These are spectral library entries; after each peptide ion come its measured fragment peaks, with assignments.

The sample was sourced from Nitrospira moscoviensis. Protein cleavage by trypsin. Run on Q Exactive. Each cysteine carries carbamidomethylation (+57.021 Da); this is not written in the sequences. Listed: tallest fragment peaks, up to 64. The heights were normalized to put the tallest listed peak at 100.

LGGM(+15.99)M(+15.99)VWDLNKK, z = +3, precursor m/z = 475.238
110.071: 17
117.586: 10
120.081: 30
124.039: 8
129.102: 79 (y1-18)
130.065: 59
130.086: 17 (y1-17)
132.080: 10
136.075: 14
143.117: 20 (a2)
147.112: 32 (y1)
149.044: 16
159.091: 75 (imm. W)
167.054: 61
170.060: 8
171.112: 26 (b2)
175.118: 18
198.086: 14
199.180: 13
201.122: 15
221.083: 13
225.041: 54
226.117: 31
227.101: 9
228.133: 12 (b3)
229.116: 10
239.094: 100
243.144: 22
261.606: 8
262.084: 28 (internal GGM(+15.99))
265.143: 12
265.875: 8
275.206: 20 (y2)
295.102: 56
299.060: 59
313.113: 11
343.165: 9
345.120: 17
359.248: 9
369.119: 43
375.168: 13 (b4)
389.247: 25 (y3)
393.532: 9
409.118: 16 (internal GGM(+15.99)M(+15.99))
430.201: 10
444.188: 20
448.694: 8
458.202: 9 (b5-64)
470.388: 9
502.330: 21 (y4)
557.274: 16 (b6-64)
591.809: 21
617.354: 32 (y5)
623.807: 23
707.374: 26
803.429: 39 (y6)
902.499: 16 (y7)
985.523: 11
1098.027: 11
Estimated confidence: 0.99

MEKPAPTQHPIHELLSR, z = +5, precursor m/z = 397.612
141.101: 53 (internal PA-28)
158.092: 15 (y1-17)
169.096: 35 (internal PA)
171.112: 17 (internal PT-28)
175.118: 62 (y1)
183.112: 20 (internal LS-18)
183.149: 31
197.127: 11
199.106: 10 (internal PT)
199.179: 10
201.123: 20 (internal LS)
221.102: 13
222.124: 18
233.095: 13 (a2)
235.117: 18 (internal HP)
240.133: 51
241.140: 31
245.123: 20 (y2-17)
249.097: 21 (internal HE-18)
251.149: 11 (internal IH)
262.150: 77 (y2)
267.107: 14 (internal HE)
267.132: 10
284.159: 13
288.202: 26
305.157: 10
309.154: 19 (internal PTQ-18)
327.165: 17 (internal PTQ)
330.191: 13
347.201: 11
348.202: 15 (internal HPI)
367.169: 16 (internal TQH)
375.233: 100 (y3)
377.712: 77 (y6^2)
382.951: 15
400.964: 14
401.285: 27
406.213: 10
436.226: 21
460.220: 11
461.757: 10
464.223: 24 (internal PTQH)
470.734: 11
472.247: 20
476.594: 35 (y12^3)
477.246: 17 (internal PIHE)
482.780: 39 (y8^2)
488.317: 74 (y4)
542.306: 23 (y9-18^2)
551.309: 25 (y9^2)
564.349: 34
599.344: 13 (y5-18)
606.829: 14 (y10-17^2)
609.311: 10
617.359: 69 (y5)
665.861: 21 (y11^2)
670.856: 10
671.356: 12
674.358: 12 (internal PTQHPI)
714.386: 36 (y12^2)
754.416: 63 (y6)
867.501: 16 (y7)
964.551: 93 (y8)
1101.608: 14 (y9)
Estimated confidence: 0.99

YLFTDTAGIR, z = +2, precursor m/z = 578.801
84.081: 2
86.097: 48 (imm. L/I)
87.055: 4
110.071: 6
120.080: 30 (imm. F)
129.102: 4
130.065: 4
130.086: 2
136.075: 100 (imm. Y)
147.112: 3
155.081: 2
158.092: 4 (y1-17)
159.091: 4
167.044: 2
170.056: 2
171.112: 2 (internal GI)
173.128: 3
175.118: 15 (y1)
176.107: 4
183.112: 2
184.071: 5
195.039: 3
199.106: 2
199.180: 8
201.123: 3
207.112: 4
212.066: 5
218.149: 2
219.075: 2
221.127: 4 (internal FT-28)
227.101: 2
229.092: 2
233.127: 5
233.163: 3
249.120: 2 (internal FT)
249.158: 73 (a2)
258.107: 4
277.153: 20 (b2)
328.195: 3 (y3-17)
343.196: 2 (internal TAGI)
345.223: 4 (y3)
378.210: 4
399.232: 2 (y4-17)
416.260: 4 (y4)
431.721: 2 (y8-18^2)
467.697: 2
473.282: 3
517.307: 23 (y5)
524.235: 3
547.317: 4
618.357: 7
624.799: 2
632.334: 13 (y6)
673.399: 3
733.381: 23 (y7)
755.412: 5
783.447: 3
786.470: 2
862.434: 4 (y8-18)
863.425: 2 (y8-17)
880.448: 47 (y8)
918.463: 2
993.532: 4 (y9)
994.515: 2
Estimated confidence: 0.99

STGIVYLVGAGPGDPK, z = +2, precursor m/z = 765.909
117.102: 13
117.585: 7
129.102: 33 (y1-18)
136.076: 15 (imm. Y)
143.117: 22
147.112: 13 (y1)
169.097: 6
171.112: 7
185.163: 12
189.086: 10 (b2)
201.122: 7
226.153: 19 (y2-18)
228.097: 41 (b3-18)
228.134: 10 (internal VGA)
229.118: 10
240.133: 13
244.164: 100 (y2)
246.107: 36 (b3)
249.158: 9
263.139: 13
270.107: 19 (internal PGD)
301.032: 7
313.185: 13
323.207: 15
327.128: 35 (internal GPGD)
327.164: 10
331.196: 36 (a4)
341.180: 15 (b4-18)
343.159: 11
359.190: 36 (b4)
376.220: 16 (internal IVY)
380.154: 7
398.164: 13
430.263: 10 (a5)
434.238: 6
437.177: 15
440.250: 13 (b5-18)
455.186: 41
458.258: 10 (b5)
508.236: 7
513.263: 21 (y5)
515.330: 7
533.304: 7
536.245: 12
554.250: 28
570.284: 20 (y6)
641.319: 11 (y7)
667.322: 8
668.338: 6
698.342: 40 (y8)
699.358: 9
730.336: 7
731.411: 8
797.404: 23 (y9)
830.390: 9
836.147: 6
910.498: 9 (y10)
926.520: 16
927.524: 17
928.529: 18
929.441: 7
1073.531: 16
1116.731: 7
1172.595: 9
Estimated confidence: 0.98

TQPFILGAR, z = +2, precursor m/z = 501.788
70.066: 100 (imm. P)
71.967: 17
72.081: 19
74.060: 15 (a1)
84.045: 7 (imm. Q-17)
84.081: 18
86.097: 42 (imm. L/I)
101.071: 5 (imm. Q)
110.071: 52
119.081: 21
120.080: 27 (imm. F)
126.055: 4
127.087: 6
129.102: 17
130.065: 5
136.075: 31
155.081: 29
166.061: 5
169.133: 14
175.118: 24 (y1)
183.149: 7
193.096: 6
195.076: 6
197.128: 8
198.122: 4
207.123: 5
211.143: 6
217.134: 5
226.118: 7
230.113: 7 (b2)
233.164: 5
235.117: 9
245.127: 7
272.170: 24
298.677: 4
302.152: 6
308.196: 4
328.197: 5
339.178: 7
339.678: 14
344.672: 5
351.686: 4
352.188: 6
358.210: 8 (internal PFI)
385.191: 4
388.205: 6
388.708: 6
436.703: 8
452.273: 19
506.254: 9
529.341: 6 (y5)
540.289: 6
541.292: 11
596.349: 16
621.276: 4
676.405: 4 (y6)
678.347: 6
692.317: 7
773.460: 21 (y7)
774.452: 8
775.404: 11
776.398: 5
806.478: 17
903.449: 5
Estimated confidence: 0.95

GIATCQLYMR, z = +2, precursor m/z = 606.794
84.044: 16 (imm. Q-17)
84.081: 23
86.097: 100 (imm. L/I)
92.910: 8
101.070: 15 (imm. Q)
110.071: 45
112.087: 10 (imm. R-17)
119.081: 8
120.080: 14
127.086: 8
129.065: 15
129.102: 46
130.085: 9
133.043: 15 (imm. C(cam))
136.075: 21 (imm. Y)
143.117: 97 (a2)
145.097: 15
147.076: 9
147.112: 11
153.583: 8
158.092: 11 (y1-17)
167.055: 20
169.133: 8
171.112: 52 (b2)
171.148: 8
173.092: 11
175.118: 42 (y1)
196.957: 7
212.102: 7
214.118: 7
217.080: 11
221.082: 11
225.042: 44
239.093: 59
242.148: 18 (b3)
244.164: 15
257.612: 8
258.105: 7
263.068: 17
282.179: 8
288.117: 12
295.103: 7
299.060: 19
306.156: 11 (y2)
327.124: 7
420.660: 9
435.271: 9
469.220: 19 (y3)
485.238: 11
525.230: 8
540.280: 9
542.741: 8
549.279: 8
582.298: 16 (y4)
710.361: 14 (y5)
781.370: 18
836.198: 8
852.404: 10
870.377: 25
915.475: 7
971.424: 19
999.288: 8
1042.456: 22
1251.270: 7
Estimated confidence: 0.99